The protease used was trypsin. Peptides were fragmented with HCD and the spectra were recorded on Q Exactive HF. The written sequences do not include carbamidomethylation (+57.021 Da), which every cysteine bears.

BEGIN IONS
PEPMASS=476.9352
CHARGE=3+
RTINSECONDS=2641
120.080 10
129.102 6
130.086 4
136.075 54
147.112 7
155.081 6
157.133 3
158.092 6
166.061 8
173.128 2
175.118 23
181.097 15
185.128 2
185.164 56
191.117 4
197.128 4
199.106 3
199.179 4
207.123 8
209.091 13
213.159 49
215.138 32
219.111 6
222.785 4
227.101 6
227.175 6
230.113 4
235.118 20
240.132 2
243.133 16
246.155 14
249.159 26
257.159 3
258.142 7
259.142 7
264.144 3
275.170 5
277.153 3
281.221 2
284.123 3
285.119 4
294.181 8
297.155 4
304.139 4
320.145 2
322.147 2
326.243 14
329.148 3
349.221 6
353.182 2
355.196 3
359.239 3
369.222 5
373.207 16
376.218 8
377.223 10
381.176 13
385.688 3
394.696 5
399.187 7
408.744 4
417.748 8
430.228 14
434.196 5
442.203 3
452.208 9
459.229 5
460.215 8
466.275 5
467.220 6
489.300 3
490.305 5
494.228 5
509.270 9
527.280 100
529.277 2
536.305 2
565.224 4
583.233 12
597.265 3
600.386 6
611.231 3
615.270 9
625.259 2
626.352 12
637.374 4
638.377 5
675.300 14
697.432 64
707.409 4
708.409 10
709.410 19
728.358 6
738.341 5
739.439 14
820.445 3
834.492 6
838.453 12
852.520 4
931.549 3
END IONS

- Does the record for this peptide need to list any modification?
  No.

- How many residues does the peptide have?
  13 residues.

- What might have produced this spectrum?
  EPLASPHPAQLLR - 0.99

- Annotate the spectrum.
  y(1)-NH3+ (158.092), y(1)+ (175.118), a(2)+ (199.106), b(2)-H2O+ (209.091), b(2)+ (227.101), y(6)++ (349.221), y(7)++ (417.748), y(8)++ (466.275), y(10)-H2O++ (536.305), y(5)+ (600.386), y(6)+ (697.432), y(7)+ (834.492), y(8)+ (931.549)

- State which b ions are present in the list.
  b2.

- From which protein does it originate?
  Apoptotic chromatin condensation inducer in the nucleus (Acin1, Q9JIX8), residues 464 to 476.